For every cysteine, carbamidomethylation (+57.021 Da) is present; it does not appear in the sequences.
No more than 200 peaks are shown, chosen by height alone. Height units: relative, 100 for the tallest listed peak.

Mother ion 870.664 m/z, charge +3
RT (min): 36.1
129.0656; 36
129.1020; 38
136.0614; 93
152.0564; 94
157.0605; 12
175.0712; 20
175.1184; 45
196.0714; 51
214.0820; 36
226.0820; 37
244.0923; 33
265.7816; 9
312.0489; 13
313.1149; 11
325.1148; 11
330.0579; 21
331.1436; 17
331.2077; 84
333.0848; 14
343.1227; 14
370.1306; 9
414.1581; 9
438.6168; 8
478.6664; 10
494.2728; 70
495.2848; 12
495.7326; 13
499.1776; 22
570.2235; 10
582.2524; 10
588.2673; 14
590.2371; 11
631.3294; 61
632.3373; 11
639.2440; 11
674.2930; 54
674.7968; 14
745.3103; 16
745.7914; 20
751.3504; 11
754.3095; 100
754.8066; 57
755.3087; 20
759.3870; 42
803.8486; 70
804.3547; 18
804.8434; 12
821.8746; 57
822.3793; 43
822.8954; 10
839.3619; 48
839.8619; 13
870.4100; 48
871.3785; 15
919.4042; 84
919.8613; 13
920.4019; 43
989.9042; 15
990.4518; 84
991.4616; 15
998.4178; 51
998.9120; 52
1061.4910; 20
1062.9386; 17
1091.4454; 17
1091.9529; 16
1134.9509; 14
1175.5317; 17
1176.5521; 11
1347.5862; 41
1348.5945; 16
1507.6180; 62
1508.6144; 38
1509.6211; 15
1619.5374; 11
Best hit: SSS[Phospho]SGEGTCAVCGDNAACQHYGVR, probability 0.65; else SS[Phospho]SSGEGTCAVCGDNAACQHYGVR, probability 0.25; else SSSS[Phospho]GEGTCAVCGDNAACQHYGVR, probability 0.05
Explained peaks, taking the likeliest candidate:
ion	m/z
y13 2+	754.3095
y3	331.2077
y8	990.4518
y7	919.4042
y4	494.2728
y14 2+	803.8486
y13	1507.6180
y5	631.3294
y13 2+ M+1	754.8066
y12 2+	674.2930
y18 2+ M+1	998.9120
y18 2+	998.4178
y15 2+	839.3619
y1	175.1184
y7 M+1	920.4019
y6	759.3870
y12	1347.5862
y13 M+1	1508.6144
b3-H3PO4	244.0923
y9	1061.4910
b2	175.0712
y13-NH3 2+	745.7914
y13 2+ M+2	755.3087
y14 2+ M+1	804.3547
int. CAV	331.1436
y10	1175.5317
y20 2+	1091.4454
y19 2+	1062.9386
y12 M+1	1348.5945
y20 2+ M+1	1091.9529
y13-H2O 2+	745.3103
y8 M+1	991.4616
y13 M+2	1509.6211
y18-NH3 2+	989.9042
y21 2+	1134.9509
y12 2+ M+1	674.7968
int. CGD	333.0848
y10 2+	588.2673
y15 2+ M+1	839.8619
y8 2+	495.7326
b2-H2O	157.0605
y5 M+1	632.3373

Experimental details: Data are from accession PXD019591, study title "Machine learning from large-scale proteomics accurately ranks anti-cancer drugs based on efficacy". Source organism: Homo sapiens. Experimental condition: material: cancer cell line. The peptides result from digestion with trypsin. Instrument: Q Exactive Plus, HCD.